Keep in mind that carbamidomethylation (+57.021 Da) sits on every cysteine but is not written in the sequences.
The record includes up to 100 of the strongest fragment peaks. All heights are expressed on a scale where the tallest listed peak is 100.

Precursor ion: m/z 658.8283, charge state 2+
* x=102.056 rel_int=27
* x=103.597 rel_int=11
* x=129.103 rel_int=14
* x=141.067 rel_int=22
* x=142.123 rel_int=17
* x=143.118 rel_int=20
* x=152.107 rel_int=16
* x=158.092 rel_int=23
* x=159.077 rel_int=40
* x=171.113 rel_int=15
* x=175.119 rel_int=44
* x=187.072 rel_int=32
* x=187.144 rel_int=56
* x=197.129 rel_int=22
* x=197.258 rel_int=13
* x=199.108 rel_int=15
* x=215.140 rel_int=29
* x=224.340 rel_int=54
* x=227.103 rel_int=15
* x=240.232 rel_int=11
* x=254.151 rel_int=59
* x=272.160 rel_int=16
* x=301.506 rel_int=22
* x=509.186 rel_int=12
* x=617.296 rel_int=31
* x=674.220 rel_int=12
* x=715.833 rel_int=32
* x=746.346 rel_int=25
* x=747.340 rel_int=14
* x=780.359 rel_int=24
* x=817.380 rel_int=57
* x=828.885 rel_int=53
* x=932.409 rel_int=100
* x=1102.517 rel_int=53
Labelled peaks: 175.119 = y1 +R; 617.296 = y5; 746.346 = y6 +E; 817.380 = y7 +A; 932.409 = y8 +D; 1102.517 = y10 +GL; 215.140 = b2 +LT; 272.160 = b3 +G; 158.092 = y1-NH3; 197.129 = b2-H2O; 254.151 = b3-H2O; 187.144 = a2; 141.067 = int(TG-H2O); 143.118 = int(GL-CO); 159.077 = int(TG); 171.113 = int(GL); 187.072 = int(DA); 102.056 = immonium E
Possible sequences:
1) LTGLDAEENQAR (99%)
Calculated mass: 1315.6368 Da | Error: +4.0 ppm | Intensity explained: 67% | Backbone bonds with an ion: 7 of 11 | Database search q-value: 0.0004 | Measured neutral mass: 1315.642 Da | Order not shown by the fragments: L1-T2, E8-A11

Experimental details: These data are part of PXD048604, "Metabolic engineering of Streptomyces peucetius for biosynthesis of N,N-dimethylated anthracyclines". Sample organism: Streptomyces peucetius subsp. caesius. Digestion of the proteins employed trypsin. Precursors were fragmented using HCD; instrument: Q Exactive HF.